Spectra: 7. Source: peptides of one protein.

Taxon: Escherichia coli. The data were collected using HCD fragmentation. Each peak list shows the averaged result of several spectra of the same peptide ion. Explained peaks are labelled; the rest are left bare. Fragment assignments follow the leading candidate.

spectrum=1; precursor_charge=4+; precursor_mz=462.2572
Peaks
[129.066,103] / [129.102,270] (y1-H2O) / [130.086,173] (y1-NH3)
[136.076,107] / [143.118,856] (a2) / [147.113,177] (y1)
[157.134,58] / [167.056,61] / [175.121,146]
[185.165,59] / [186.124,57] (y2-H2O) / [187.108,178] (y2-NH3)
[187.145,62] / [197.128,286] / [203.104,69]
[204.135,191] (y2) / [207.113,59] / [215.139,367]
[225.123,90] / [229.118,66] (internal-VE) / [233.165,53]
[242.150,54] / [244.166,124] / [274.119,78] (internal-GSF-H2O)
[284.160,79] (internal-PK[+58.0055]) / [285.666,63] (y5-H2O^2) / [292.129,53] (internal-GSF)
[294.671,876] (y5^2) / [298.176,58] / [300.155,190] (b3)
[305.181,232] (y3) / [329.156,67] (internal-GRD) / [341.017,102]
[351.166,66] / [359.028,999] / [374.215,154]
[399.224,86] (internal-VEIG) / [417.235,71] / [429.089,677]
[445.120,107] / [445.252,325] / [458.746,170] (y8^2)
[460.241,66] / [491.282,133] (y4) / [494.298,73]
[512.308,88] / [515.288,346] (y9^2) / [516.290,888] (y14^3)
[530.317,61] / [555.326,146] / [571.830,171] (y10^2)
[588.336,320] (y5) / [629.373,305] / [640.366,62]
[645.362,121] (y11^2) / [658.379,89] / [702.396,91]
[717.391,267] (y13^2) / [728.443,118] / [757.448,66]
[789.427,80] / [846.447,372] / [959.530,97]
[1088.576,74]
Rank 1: AVEIGSFLLGRDPK[+58.0055]TGK
Confidence: 0.99
Other candidates: nothing close

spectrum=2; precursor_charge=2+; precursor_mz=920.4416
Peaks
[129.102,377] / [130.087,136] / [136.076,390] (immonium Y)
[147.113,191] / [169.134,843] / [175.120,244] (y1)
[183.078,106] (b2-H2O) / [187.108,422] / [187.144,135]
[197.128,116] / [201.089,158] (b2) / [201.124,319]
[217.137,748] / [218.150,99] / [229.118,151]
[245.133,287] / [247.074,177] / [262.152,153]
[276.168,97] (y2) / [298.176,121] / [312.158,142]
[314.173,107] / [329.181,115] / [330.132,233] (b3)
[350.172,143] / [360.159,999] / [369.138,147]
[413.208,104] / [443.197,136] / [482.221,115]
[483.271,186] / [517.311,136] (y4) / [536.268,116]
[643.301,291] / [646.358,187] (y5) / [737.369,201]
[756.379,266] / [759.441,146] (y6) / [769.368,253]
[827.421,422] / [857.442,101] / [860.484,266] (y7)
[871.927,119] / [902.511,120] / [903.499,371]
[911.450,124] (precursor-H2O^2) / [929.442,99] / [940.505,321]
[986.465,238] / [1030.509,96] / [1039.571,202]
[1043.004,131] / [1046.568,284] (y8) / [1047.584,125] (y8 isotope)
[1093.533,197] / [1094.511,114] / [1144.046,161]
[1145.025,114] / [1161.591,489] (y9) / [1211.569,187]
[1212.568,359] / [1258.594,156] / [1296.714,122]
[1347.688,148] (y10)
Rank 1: EAEYK[+58.0055]DWTIEQITR
Confidence: 0.99
Other candidates: nothing close

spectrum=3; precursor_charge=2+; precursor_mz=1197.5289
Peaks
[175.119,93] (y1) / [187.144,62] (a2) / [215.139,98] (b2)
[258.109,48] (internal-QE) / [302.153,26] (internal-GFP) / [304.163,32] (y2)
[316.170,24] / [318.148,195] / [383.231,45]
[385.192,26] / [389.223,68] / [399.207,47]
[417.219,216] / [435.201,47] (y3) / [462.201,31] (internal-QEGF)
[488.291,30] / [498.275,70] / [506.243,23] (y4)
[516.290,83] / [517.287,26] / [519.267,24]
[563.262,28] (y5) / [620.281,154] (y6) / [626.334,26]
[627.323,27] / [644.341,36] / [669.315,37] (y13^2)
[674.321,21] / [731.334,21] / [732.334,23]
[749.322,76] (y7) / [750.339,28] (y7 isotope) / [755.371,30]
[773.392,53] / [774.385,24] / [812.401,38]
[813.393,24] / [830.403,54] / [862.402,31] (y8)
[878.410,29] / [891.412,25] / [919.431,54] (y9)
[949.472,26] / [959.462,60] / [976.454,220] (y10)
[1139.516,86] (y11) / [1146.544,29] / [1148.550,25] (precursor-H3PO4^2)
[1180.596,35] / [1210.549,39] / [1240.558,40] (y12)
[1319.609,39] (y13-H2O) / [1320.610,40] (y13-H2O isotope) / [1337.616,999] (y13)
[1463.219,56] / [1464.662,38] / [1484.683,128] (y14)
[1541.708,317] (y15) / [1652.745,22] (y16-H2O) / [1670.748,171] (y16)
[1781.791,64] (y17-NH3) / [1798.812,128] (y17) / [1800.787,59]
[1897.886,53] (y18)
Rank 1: TLC[+79.9663]VVQEGFPTYGGLEGGAMER
Confidence: 0.99
Other candidates: nothing close

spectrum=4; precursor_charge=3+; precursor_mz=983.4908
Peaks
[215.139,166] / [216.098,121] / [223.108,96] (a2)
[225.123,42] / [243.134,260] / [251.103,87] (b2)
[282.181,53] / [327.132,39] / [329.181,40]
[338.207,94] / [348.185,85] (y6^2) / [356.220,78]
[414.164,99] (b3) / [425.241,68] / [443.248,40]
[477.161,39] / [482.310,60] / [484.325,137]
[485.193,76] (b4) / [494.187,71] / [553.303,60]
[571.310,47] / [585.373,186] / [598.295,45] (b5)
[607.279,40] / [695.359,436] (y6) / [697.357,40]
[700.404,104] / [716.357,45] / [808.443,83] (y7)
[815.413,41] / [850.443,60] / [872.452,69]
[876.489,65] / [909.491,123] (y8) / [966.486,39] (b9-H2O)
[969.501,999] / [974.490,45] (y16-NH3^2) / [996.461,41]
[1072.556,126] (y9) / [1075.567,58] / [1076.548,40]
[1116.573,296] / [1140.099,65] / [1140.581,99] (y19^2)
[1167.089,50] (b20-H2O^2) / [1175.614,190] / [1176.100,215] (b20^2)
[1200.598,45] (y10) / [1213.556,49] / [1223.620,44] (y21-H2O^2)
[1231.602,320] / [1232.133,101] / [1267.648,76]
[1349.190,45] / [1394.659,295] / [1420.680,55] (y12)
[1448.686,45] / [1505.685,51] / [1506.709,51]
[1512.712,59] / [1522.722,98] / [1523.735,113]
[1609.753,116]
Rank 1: SYYALAESVK[+42.0106]NIFGYQYTIPTHQGR
Confidence: 0.99
Other candidates: nothing close

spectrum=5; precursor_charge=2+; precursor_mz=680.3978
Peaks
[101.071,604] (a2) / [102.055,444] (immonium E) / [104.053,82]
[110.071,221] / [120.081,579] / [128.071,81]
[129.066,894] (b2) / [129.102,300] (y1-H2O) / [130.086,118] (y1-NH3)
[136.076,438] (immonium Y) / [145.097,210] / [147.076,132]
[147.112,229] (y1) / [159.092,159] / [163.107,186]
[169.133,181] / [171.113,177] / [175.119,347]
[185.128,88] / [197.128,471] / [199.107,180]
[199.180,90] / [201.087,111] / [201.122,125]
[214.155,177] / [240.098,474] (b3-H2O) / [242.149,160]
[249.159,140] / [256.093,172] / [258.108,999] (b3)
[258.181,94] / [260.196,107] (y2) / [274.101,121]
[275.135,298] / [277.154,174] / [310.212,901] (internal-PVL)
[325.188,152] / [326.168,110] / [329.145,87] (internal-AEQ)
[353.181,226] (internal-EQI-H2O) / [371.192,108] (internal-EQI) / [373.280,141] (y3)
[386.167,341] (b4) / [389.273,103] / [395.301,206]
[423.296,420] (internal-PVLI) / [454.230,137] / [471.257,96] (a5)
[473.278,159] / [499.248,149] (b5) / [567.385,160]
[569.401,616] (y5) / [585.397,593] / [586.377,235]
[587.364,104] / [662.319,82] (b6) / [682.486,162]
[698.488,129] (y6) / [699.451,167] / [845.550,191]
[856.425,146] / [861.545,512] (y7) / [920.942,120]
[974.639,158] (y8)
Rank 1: GAEQIYI[+15.9949]PVLIK
Confidence: 0.99
Other candidates: nothing close

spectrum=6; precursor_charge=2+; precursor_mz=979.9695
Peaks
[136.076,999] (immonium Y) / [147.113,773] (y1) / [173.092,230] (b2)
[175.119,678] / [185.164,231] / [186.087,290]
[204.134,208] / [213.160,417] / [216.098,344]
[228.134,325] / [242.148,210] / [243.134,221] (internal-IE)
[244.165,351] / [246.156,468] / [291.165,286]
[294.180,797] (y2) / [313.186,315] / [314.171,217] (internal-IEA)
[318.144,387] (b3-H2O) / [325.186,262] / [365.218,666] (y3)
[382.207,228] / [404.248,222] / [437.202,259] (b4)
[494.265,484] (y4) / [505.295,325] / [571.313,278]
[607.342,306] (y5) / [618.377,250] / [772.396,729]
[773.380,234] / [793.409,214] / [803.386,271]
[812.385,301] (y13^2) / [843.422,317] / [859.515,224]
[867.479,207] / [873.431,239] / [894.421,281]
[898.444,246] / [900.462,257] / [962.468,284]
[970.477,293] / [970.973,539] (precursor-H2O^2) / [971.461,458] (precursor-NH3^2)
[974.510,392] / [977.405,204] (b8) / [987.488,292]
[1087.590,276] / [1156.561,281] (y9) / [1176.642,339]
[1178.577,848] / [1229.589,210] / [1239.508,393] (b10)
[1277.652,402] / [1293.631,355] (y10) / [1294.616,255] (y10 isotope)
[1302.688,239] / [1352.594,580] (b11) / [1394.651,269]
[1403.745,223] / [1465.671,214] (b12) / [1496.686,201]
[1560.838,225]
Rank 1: ATYTQTHM[+43.0058]DFIIEAFK
Confidence: 0.99
Other candidates: nothing close

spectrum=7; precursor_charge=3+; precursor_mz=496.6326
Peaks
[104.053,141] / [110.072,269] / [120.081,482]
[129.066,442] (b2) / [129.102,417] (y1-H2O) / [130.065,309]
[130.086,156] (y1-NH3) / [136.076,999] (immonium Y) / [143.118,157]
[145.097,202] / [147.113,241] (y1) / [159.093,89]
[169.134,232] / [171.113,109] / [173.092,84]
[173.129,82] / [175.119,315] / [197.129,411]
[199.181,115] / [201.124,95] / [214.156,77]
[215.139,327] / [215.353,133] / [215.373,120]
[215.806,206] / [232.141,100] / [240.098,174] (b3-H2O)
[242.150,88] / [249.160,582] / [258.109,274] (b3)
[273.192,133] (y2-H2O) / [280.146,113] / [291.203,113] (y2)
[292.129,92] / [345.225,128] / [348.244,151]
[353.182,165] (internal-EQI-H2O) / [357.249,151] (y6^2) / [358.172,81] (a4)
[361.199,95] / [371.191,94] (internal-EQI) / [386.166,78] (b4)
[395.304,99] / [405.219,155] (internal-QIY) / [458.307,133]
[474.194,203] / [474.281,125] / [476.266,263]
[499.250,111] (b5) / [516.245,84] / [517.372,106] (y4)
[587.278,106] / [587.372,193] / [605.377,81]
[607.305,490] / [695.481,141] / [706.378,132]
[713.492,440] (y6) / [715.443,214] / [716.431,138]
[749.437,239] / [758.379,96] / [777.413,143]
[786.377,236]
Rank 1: GAEQIYIPVLIK[+15.9949]K
Confidence: 0.99
Other candidates: nothing close

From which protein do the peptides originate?
Tryptophanase (tnaA, P0A853).

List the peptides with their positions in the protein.
SYYALAESVKNIFGYQYTIPTHQGR (79-103), GAEQIYIPVLIK (104-115), GAEQIYIPVLIKK (104-116), EAEYKDWTIEQITR (242-255), TLCVVQEGFPTYGGLEGGAMER (296-317), AVEIGSFLLGRDPKTGK (393-409), ATYTQTHMDFIIEAFK (425-440).

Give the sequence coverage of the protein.
23% (107 of 471 residues).